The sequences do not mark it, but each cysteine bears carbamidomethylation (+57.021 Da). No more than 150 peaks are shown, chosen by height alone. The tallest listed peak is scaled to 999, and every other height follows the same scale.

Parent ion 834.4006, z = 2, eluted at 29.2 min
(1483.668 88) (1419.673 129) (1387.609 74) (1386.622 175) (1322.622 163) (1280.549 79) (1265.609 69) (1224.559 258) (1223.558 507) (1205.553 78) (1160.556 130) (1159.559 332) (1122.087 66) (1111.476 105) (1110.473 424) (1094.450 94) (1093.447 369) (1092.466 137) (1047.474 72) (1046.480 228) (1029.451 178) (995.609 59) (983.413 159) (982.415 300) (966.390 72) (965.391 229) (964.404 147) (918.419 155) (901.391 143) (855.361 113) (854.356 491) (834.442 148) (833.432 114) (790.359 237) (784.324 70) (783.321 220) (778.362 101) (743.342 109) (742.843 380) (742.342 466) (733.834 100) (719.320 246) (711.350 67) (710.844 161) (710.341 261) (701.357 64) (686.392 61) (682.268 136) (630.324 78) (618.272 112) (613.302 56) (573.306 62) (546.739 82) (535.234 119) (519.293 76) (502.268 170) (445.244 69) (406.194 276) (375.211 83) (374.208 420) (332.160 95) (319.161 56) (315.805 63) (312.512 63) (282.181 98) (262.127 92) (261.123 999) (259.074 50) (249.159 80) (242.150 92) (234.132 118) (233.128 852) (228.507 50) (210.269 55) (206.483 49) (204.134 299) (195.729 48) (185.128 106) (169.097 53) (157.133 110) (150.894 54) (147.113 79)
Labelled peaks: int PY 261.123; int PY-CO 233.128; y11 1223.558; y8 854.356; y13 2+ 742.342; y10 1110.473; int PYL 374.208; y13 2+ isotope 742.843; y10-NH3 1093.447; y11-CH4SO 1159.559; y9 982.415; y2 204.134; y4 406.194; y13-CH4SO 2+ 710.341; y11 isotope 1224.559; y7-CH4SO 719.320; y8-CH4SO 790.359; y9-NH3 965.391; y10-CH4SO 1046.480; y7 783.321; y12 1386.622; int PYLQ 502.268; y12-CH4SO 1322.622; y13-CH4SO 2+ isotope 710.844; y9 isotope 983.413; y9-CH4SO 918.419; y9-H2O 964.404; y10-H2O 1092.466; y6 682.268; y11-CH4SO isotope 1160.556; y13-CH4SO 1419.673; y5 535.234; int PY-CO isotope 234.132; y8 isotope 855.361; y6-CH4SO 618.272; a2 157.133; y13 2+ 2nd isotope 743.342; b2 185.128; y10 isotope 1111.476; y13-NH3 2+ 733.834; b3 282.181; int APY 332.160; y10-NH3 isotope 1094.450; int LQ 242.150; int PY isotope 262.127; y13 1483.668; int PYL isotope 375.211; y10-H2O 2+ 546.739; y1 147.113; int PYLQQ 630.324; y11-H2O 1205.553; y10-CH4SO isotope 1047.474; y9-NH3 isotope 966.390; y7 isotope 784.324; b4 445.244; y13-CH4SO 2+ 2nd isotope 711.350; int PYLQQA 701.357; b6 686.392; y3 319.161; int AP 169.097
Leading candidate: LAPYLQQATM[Oxidation]ESN[Deamidated]GK - almost certain
Modified residues: oxidation on M10 and deamidation on N13; Calculated monoisotopic mass: 1666.7872 Da; Backbone bonds with an ion: 13 of 14; Source protein: Glucose-6-phosphate isomerase (pgi, A5FLZ7); Residues: 345-359; Measured neutral mass: 1666.787 Da; Order not shown by the fragments: L1-A2

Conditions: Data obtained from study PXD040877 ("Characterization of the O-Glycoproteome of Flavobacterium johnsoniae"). Species: Flavobacterium johnsoniae UW101. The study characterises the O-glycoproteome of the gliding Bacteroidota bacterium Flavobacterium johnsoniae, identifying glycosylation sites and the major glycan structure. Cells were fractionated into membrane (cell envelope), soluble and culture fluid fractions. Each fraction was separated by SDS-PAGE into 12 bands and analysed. The sample: strain: UW101; extract: SDS-PAGE gel bands, trypsin digest. Protease used: trypsin. Instrument = Orbitrap Fusion Lumos.